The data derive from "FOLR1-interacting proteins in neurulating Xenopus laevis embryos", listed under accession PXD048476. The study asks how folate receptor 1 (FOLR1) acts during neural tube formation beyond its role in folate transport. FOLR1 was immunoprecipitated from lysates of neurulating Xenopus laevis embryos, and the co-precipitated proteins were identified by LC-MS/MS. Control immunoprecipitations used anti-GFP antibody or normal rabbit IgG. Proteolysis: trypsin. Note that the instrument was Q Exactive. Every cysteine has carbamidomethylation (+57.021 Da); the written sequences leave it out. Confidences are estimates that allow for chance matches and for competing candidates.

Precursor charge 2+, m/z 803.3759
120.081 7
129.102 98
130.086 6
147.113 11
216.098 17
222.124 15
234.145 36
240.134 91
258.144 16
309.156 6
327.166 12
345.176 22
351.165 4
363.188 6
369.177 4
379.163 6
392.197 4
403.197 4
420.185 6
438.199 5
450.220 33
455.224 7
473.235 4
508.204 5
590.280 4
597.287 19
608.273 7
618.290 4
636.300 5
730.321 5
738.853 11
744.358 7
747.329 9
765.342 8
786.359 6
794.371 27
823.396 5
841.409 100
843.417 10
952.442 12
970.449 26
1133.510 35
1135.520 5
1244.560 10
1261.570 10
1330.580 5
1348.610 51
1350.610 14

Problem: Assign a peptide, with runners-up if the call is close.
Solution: EKSQYEPFFSESK
Conf.: high, 99%
Close rivals: none in contention

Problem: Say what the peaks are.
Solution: 120.081 is Imm-F | 129.102 is y1-H2O | 130.086 is y1-NH3 | 147.113 is y1 | 216.098 is internal SQ | 234.145 is y2 | 240.134 is b2-H2O | 258.144 is b2 | 327.166 is b3-H2O | 345.176 is b3 | 363.188 is y3 | 379.163 is internal SQY | 392.197 is internal PFF | 450.220 is y4 | 455.224 is b4-H2O | 473.235 is b4 | 508.204 is internal SQYE | 597.287 is y5 | 608.273 is internal PFFSE | 618.290 is b5-H2O | 636.300 is b5 | 730.321 is b12(2+) | 738.853 is y12(2+) | 744.358 is y6 | 747.329 is b6-H2O | 765.342 is b6 | 794.371 is parent-H2O(2+) | 823.396 is y7-H2O | 841.409 is y7 | 952.442 is y8-H2O | 970.449 is y8 | 1133.510 is y9 | 1244.560 is y10-NH3 | 1261.570 is y10 | 1330.580 is y11-H2O | 1348.610 is y11

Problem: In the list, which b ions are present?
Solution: b2, b3, b4, b5, b6 and b12.

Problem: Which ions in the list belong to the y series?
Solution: y1, y2, y3, y4, y5, y6, y7, y8, y9, y10, y11 and y12.